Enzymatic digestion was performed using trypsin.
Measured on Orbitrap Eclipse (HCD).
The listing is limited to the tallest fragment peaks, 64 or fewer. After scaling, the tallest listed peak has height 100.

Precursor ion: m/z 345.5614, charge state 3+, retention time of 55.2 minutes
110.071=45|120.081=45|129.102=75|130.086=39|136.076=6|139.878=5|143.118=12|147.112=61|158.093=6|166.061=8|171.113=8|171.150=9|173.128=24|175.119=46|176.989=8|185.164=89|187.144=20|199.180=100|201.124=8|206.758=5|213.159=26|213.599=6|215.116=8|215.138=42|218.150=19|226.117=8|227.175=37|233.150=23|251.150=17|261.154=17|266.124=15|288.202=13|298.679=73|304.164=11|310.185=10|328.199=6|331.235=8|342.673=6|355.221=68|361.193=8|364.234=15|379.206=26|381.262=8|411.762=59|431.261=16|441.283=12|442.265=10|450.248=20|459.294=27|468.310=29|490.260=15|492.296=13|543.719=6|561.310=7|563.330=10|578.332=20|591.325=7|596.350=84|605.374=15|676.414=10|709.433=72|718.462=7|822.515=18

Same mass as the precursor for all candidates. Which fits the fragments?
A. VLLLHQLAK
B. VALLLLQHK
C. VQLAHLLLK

Which one? A, VLLLHQLAK. b and y ions matched to peaks: 12 for A, 3 for B and 3 for C.

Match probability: 99%
Matched peaks:
immonium H	110.071
y1-H2O	129.102
y1-NH3	130.086
y1	147.112
a2	185.164
int(LL-CO)	199.180
y2-NH3	201.124
b2	213.159
y2	218.150
int(LL)	227.175
int(LH)	251.150
int(HQ)	266.124
y5++	298.679
y3	331.235
y6++	355.221
int(LLH)	364.234
int(LHQ)	379.206
y7++	411.762
y4-H2O	441.283
y4-NH3	442.265
int(HQLA)	450.248
y4	459.294
y8++	468.310
int(LLHQ)	492.296
y5	596.350
y6	709.433
y7	822.515